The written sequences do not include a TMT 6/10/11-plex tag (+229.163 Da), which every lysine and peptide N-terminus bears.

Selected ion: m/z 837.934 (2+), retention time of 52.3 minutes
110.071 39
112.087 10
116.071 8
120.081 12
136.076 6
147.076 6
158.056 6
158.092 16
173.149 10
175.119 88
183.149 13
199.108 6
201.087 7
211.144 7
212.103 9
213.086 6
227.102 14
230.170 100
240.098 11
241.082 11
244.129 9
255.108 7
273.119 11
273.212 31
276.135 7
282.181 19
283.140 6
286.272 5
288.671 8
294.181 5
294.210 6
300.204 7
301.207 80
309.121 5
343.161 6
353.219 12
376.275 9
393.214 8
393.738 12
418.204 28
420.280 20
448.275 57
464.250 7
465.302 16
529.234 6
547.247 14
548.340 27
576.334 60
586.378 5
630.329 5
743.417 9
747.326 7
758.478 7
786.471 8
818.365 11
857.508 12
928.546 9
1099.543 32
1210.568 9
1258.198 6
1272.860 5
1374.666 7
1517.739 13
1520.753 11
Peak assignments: imm. R-NH3 112.087, imm. F 120.081, y1-NH3 158.092, y1 175.119, int. PL-CO 183.149, int. AE 201.087, int. PL 211.144, whole tag 230.170, y2-NH3 273.119, a1 273.212, int. FQ 276.135, int. PLA 282.181, b1 301.207, int. AAAE 343.161, int. PLAA 353.219, y4 418.204, a2 420.280, b2 448.275, y5-H2O 529.234, y5 547.247, a3 548.340, b3 576.334, y7 747.326, a5 758.478, b5 786.471, y8 818.365, b6 857.508, b7 928.546, y11 1099.543, y12-NH3 1210.568, y13 1374.666
Proposed peptide: AFQPLAAAEEGADR (prob. 0.99)
Modifications: only the fixed ones; Molecular formula: C70[13C]4H116N19[15N]O24; Stretches of unproven order: P4-L5, A8-E9, G11-D13

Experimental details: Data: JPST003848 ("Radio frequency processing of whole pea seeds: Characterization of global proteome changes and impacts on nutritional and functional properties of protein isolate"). Origin (species): Lathyrus oleraceus subsp. oleraceus. Conditions of this sample: material: seed protein isolate. The peptides result from digestion with trypsin. Mass spectrometer: Q Exactive. Fragmentation method: HCD.